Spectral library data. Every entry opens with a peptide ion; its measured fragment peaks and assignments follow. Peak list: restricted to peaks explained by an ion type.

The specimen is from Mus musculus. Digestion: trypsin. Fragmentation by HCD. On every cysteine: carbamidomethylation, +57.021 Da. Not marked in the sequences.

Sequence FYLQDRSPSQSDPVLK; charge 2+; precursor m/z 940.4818
120.0811 202 F immonium
129.1025 469 y1-H2O
130.0865 363 y1-NH3
136.0756 272 Y immonium
147.1128 490 y1
169.1336 455 PV-CO internal
185.1654 37 VL-CO internal
197.1288 621 PV internal
213.1601 82 VL internal
242.1866 250 y2-H2O
260.1970 908 y2
283.1441 566 a2
300.1198 41 SDP internal
310.2129 251 PVL internal
311.1391 407 b2
357.1754 41 LQD internal
359.2658 43 y3
424.2226 75 b3
456.3181 984 y4
515.2100 67 PSQSD internal
703.8165 59 b12-H2O 2+
823.4104 72 b6
910.4401 194 b7
1222.5845 51 b10
1407.6176 70 b12-NH3
1424.6462 999 b12
P(correct): 99%

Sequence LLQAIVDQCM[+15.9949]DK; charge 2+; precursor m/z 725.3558
101.0713 525 Q immonium
104.0532 138 M immonium
129.1024 999 y1-H2O
130.0864 273 y1-NH3
133.0432 110 C(cam) immonium
147.1129 405 y1
199.1806 462 a2
227.1756 263 b2
262.1397 57 y2
313.1868 267 LQA internal
355.2343 212 b3
409.1743 60 y3
426.2708 150 b4
505.2094 139 y4-CH4SO
569.2075 113 y4
633.2659 104 y5-CH4SO
680.2375 51 y5-NH3
748.2931 60 y6-CH4SO
812.2900 97 y6
847.3611 209 y7-CH4SO
911.3596 141 y7
1031.4847 111 y9-CH4SO
P(correct): 99%